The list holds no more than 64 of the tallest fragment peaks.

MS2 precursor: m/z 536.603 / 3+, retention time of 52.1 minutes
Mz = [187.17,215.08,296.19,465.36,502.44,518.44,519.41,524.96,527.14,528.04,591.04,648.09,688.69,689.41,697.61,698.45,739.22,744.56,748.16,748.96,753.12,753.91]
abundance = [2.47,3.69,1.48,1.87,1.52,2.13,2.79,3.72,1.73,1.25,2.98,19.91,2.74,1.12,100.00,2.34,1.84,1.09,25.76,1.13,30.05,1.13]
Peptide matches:
1. LTVNSNISKDEMEK (90%)
Calculated mass: 1606.7872 Da; Explained intensity: 74%; Cleavages seen: 4 of 13; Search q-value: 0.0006; Protein: Leucine--tRNA ligase (leuS, Q182K8); Position in protein: 760-773; Protein's organism: Clostridioides difficile
Annotation: 697.61 = y12 2+ | 748.16 = y13 2+ | 648.09 = y11 2+ | 215.08 = b2 | 591.04 = y10 2+ | 519.41 = y4-NH3 | 187.17 = a2

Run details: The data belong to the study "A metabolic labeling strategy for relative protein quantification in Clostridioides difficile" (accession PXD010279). This sample is of Clostridioides difficile 630 origin. Sample conditions: strain: 630Δerm; material: cells; extract: cytosolic protein fraction; medium: brain heart infusion (BHI) complex medium; time: late exponential phase; internal standard: 15N-labelled cells grown on 15N-CDCM. Protease for the digest: trypsin. For these measurements the instrument was LTQ Orbitrap Velos and fragmentation was done by CID. The fragment scans are low resolution (about ±0.5 m/z).